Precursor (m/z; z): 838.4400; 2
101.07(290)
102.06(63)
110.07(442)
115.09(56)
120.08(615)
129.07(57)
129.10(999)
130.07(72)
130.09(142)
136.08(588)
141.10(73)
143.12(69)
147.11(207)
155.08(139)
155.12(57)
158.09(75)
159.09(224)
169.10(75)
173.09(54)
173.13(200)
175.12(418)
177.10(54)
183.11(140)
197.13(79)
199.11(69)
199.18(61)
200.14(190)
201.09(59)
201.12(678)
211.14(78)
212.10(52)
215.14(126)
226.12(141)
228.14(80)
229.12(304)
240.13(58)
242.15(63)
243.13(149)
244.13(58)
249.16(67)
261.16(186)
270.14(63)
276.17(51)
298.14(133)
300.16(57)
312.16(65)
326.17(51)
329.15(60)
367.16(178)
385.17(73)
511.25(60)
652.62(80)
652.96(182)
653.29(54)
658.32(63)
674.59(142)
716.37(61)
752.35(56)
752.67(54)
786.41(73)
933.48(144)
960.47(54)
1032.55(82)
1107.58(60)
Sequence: DLSSLQVFKFSYNK, very strong
Mods: none
Chemical formula: C78H118N18O23
Calculated monoisotopic mass: 1674.8617 Da
Precursor error: +2.2 ppm
Intensity explained: 49%
Protein: Matrix-remodeling-associated protein 5 (MXRA5, Q9NR99)
Protein positions: 101-114
Order not fixed by the main ion series: D1-L2, S3-Q6, S11-Y12
Fragment assignments:
101.07(290) (immonium Q)
102.06(63) (none)
110.07(442) (none)
115.09(56) (none)
120.08(615) (immonium F)
129.07(57) (none)
129.10(999) (y1-18)
130.07(72) (none)
130.09(142) (y1-17)
136.08(588) (immonium Y)
141.10(73) (none)
143.12(69) (none)
147.11(207) (y1)
155.08(139) (none)
155.12(57) (none)
158.09(75) (none)
159.09(224) (none)
169.10(75) (none)
173.09(54) (none)
173.13(200) (none)
175.12(418) (none)
177.10(54) (none)
183.11(140) (none)
197.13(79) (none)
199.11(69) (none)
199.18(61) (none)
200.14(190) (none)
201.09(59) (none)
201.12(678) (a2)
211.14(78) (none)
212.10(52) (none)
215.14(126) (none)
226.12(141) (none)
228.14(80) (none)
229.12(304) (b2)
240.13(58) (none)
242.15(63) (none)
243.13(149) (none)
244.13(58) (y2-17)
249.16(67) (none)
261.16(186) (y2)
270.14(63) (none)
276.17(51) (none)
298.14(133) (b3-18)
300.16(57) (none)
312.16(65) (none)
326.17(51) (none)
329.15(60) (none)
367.16(178) (none)
385.17(73) (b4-18)
511.25(60) (y4)
652.62(80) (none)
652.96(182) (none)
653.29(54) (none)
658.32(63) (y5)
674.59(142) (none)
716.37(61) (none)
752.35(56) (none)
752.67(54) (none)
786.41(73) (y6)
933.48(144) (y7)
960.47(54) (none)
1032.55(82) (y8)
1107.58(60) (none)

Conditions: Sample source (organism): Homo sapiens. Conditions of this sample: material: primary fibroblasts; treatment: untreated control; extract: nuclear protein fraction; method: LC-MS/MS Q Exactive, data-dependent, label-free. Digested with trypsin. Fragmentation technique: HCD.